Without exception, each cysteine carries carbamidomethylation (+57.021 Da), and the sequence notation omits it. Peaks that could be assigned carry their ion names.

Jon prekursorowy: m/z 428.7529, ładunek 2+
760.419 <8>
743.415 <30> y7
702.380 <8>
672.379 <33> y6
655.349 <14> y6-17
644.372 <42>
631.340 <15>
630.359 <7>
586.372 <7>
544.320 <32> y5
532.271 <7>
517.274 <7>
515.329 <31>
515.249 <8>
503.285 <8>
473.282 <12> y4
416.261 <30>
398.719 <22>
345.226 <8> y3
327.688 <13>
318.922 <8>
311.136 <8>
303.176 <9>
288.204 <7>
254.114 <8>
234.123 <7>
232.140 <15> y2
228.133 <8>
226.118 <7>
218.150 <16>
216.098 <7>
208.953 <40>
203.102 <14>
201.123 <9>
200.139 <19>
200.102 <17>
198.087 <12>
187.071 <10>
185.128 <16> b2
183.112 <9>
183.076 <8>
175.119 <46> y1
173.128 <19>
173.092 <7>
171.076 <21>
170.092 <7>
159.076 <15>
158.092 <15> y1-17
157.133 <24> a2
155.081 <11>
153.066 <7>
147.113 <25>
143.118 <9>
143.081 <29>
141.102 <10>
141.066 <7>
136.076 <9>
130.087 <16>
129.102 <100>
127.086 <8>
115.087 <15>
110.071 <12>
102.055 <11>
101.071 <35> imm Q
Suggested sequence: IAQAQLGR
P(correct): 99%
Alternative assignments: none
Modified residues: none; Calculated monoisotopic mass: 855.4926 Da; Mass error: -1.6 ppm; Explained intensity: 27%; Protein: Glutamate decarboxylase (D9Q98_000232, A0A9D4Z1F6); Location: 518-525; Species: Chlorella vulgaris

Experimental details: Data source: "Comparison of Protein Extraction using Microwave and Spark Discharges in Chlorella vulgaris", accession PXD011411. This one is from Chlorella vulgaris. Sample details: material: whole cells; treatment: spark discharge; extract: pellet; time: directly processed. The protease used was trypsin. Instrument and fragmentation method: Q Exactive, HCD.